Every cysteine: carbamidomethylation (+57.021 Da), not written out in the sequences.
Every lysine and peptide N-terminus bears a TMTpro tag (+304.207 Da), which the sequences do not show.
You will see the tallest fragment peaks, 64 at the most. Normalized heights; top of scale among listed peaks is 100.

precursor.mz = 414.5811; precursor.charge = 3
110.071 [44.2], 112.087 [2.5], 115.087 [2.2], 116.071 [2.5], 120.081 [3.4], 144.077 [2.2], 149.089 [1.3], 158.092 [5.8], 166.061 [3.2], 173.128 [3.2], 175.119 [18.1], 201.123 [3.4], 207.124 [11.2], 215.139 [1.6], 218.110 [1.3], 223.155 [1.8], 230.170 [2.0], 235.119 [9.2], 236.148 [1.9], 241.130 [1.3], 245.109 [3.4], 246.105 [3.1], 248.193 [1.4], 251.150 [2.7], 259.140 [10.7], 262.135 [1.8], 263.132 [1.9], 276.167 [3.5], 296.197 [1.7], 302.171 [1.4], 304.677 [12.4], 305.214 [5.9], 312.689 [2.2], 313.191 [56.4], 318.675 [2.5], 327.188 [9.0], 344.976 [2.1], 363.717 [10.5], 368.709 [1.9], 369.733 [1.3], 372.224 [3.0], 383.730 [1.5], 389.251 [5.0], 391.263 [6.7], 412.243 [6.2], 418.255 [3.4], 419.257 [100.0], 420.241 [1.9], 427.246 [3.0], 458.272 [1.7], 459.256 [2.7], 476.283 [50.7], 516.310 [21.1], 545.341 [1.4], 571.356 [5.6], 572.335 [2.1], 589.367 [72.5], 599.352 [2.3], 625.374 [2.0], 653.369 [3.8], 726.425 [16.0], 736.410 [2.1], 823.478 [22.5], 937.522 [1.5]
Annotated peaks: y1 +R 175.119 | y2 +T 276.167 | y3 +L 389.251 | y4 +S 476.283 | y5 +L 589.367 | y6 +H 726.425 | y6 2+ 363.717 | y7 +P 823.478 | y7 2+ 412.243 | b1 +N 419.257 | b2 +P 516.310 | b3 +H 653.369 | b3 2+ 327.188 | b4 2+ +L 383.730 | b5 2+ +S 427.246 | y1-NH3 158.092 | y2-NH3 259.140 | y3-NH3 372.224 | y4-H2O 458.272 | y4-NH3 459.256 | y5-H2O 571.356 | y5-NH3 572.335 | b3-NH3 2+ 318.675 | a1 391.263 | a3 625.374 | internal-LS-CO 173.128 | internal-LS 201.123 | internal-PH-CO 207.124 | internal-LT 215.139 | internal-HL-CO 223.155 | internal-PH 235.119 | internal-HL 251.150 | internal-SLT 302.171 | immonium H 110.071 | immonium R-NH3 112.087 | intact tag 305.214
Ranked matches:
- NPHLSLTR (confident)
Modifications: only the fixed ones
Elemental formula: C48[13C]7H93N15[15N]2O15
Monoisotopic mass: 1240.7213 Da
Mass error: +0.2 ppm
Explained intensity: 79%
Backbone bonds with an ion: 7 of 7
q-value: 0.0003
Observed mass: 1240.721 Da
Order taken from the database: none

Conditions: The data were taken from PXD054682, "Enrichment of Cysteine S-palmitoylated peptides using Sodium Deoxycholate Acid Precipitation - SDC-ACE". Organisms in this study: Acyrthosiphon pisum and Mus musculus. Experimental condition: material: tissue membrane protein fraction (pooled TMT mix of six tissues); tmt channels: kidney, heart, brain, liver, brown adipose tissue, white adipose tissue (2 replicates each), tissue mixture; extract: SDC-ACE enriched de-palmitoylated peptides; method: TMTpro labelling, high pH RP fractionation, Orbitrap Exploris 480, HCD; fraction: high pH fraction 05. Cleavage enzyme: trypsin. Which fragmentation method? HCD.